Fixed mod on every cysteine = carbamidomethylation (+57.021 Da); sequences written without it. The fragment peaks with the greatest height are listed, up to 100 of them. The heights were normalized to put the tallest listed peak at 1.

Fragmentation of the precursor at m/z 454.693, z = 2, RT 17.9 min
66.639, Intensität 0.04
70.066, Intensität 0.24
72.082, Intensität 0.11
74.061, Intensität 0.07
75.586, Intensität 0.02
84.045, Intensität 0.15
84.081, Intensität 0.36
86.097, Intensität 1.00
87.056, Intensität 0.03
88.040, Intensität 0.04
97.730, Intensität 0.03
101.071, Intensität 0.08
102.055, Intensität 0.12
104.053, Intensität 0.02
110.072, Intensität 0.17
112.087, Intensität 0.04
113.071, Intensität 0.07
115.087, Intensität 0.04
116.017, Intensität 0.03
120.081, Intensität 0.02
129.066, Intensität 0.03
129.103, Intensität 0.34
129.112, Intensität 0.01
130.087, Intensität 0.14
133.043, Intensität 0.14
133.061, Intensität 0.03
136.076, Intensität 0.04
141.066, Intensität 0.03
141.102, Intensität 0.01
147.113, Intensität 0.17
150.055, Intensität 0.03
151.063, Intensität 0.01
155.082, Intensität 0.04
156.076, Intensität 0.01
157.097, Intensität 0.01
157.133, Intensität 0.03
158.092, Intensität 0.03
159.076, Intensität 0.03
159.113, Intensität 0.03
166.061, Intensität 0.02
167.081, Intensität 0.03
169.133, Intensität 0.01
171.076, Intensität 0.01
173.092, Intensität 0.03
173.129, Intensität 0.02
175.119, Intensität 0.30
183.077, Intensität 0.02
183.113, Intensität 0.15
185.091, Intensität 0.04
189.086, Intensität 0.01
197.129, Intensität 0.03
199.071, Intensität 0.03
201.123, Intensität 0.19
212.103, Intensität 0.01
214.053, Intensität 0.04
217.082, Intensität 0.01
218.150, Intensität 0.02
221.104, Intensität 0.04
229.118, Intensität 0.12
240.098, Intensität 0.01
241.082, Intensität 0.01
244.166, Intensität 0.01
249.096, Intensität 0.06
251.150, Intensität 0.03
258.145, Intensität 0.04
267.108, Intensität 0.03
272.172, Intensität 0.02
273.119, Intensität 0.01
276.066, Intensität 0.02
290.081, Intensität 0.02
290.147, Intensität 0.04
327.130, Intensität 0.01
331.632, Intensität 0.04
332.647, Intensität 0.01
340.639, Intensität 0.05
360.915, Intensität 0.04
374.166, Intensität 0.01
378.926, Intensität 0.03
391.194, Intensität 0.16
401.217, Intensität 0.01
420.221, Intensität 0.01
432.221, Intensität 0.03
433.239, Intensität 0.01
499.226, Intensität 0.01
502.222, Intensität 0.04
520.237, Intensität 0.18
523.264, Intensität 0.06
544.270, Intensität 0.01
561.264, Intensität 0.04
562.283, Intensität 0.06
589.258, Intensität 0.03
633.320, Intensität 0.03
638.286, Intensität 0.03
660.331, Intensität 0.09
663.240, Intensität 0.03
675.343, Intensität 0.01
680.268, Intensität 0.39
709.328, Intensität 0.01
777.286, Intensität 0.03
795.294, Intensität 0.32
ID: LDCETDR
Certainty: 0.99
Modifications: only the fixed ones
Formula: C34H57N11O16S
Intensity explained: 51%
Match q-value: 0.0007
Order not fixed by the main ion series: none
What each peak is: 74.061 is Imm-T, 84.045 is Imm-E-H2O, 86.097 is Imm-L/I, 88.040 is Imm-D, 102.055 is Imm-E, 112.087 is Imm-R-NH3, 129.112 is Imm-R, 133.043 is Imm-C(cam), 158.092 is y1-NH3, 175.119 is y1, 189.086 is internal TD-CO, 199.071 is internal TD-H2O, 201.123 is a2, 217.082 is internal TD, 229.118 is b2, 273.119 is y2-NH3, 276.066 is internal DC, 290.081 is internal CE, 290.147 is y2, 331.632 is y5-H2O++, 340.639 is y5++, 374.166 is y3-NH3, 391.194 is y3, 502.222 is y4-H2O, 520.237 is y4, 663.240 is y5-NH3, 680.268 is y5, 777.286 is y6-H2O, 795.294 is y6

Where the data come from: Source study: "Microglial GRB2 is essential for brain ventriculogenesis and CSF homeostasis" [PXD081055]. Taxonomy: Mus musculus. Sample details: material: whole brain; genotype: microglia-specific Grb2 knockout (Cx3cr1-Cre Grb2 fl/fl); health: hydrocephalus. Protein cleavage by trypsin. For these measurements the instrument was Q Exactive Plus and fragmentation was done by HCD.